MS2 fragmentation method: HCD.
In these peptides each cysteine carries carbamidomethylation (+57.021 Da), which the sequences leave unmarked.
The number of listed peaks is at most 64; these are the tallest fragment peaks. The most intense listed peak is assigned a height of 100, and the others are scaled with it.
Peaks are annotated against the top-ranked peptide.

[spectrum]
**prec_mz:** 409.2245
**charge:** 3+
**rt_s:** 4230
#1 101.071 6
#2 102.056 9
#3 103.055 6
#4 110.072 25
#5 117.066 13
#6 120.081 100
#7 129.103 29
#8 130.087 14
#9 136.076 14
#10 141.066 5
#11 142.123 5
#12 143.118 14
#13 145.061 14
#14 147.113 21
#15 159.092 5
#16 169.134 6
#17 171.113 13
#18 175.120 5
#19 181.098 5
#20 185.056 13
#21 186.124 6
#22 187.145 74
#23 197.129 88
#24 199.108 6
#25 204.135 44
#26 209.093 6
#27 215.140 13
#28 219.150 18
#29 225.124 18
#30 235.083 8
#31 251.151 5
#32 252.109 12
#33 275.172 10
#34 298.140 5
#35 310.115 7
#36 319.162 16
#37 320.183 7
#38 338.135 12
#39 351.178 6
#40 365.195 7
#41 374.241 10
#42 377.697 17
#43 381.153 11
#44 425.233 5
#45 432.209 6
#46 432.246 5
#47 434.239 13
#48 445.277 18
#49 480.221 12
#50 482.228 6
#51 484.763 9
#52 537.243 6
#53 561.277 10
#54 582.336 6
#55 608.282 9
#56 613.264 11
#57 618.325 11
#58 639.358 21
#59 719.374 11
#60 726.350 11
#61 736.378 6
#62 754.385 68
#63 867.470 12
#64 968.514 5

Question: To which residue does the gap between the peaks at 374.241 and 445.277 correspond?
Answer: The peaks are 71.036 apart, matching alanine (A) with residue mass 71.037.

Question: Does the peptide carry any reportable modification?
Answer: None.

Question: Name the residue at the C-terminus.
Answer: K = lysine.

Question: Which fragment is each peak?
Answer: 147.11 is y1 +K | 275.17 is y3 +GA | 374.24 is y4 +V | 445.28 is y5 +A | 582.34 is y6 +H | 639.36 is y7 +G | 320.18 is y7++ | 754.39 is y8 +D | 377.70 is y8++ | 867.47 is y9 +I | 434.24 is y9++ | 968.51 is y10 +T | 484.76 is y10++ | 145.06 is b2 +SG | 129.10 is y1-H2O | 130.09 is y1-NH3 | 736.38 is y8-H2O | 425.23 is y9-H2O++ | 117.07 is a2 | 310.12 is internal DGH | 365.20 is internal GHAV | 381.15 is internal DGHA | 110.07 is Imm-H

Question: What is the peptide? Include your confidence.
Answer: SGLTIDGHAVGAK - 98%

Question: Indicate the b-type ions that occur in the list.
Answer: b2.

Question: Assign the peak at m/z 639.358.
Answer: The ion y7 gives the peak at m/z 639.358; it corresponds to the last 7 residues (GHAVGAK), charge 1+.

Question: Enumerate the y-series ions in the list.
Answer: y1, y3, y4, y5, y6, y7, y8, y9 and y10.

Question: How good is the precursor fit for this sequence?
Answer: Computed m/z 409.2227, giving +4.4 ppm error.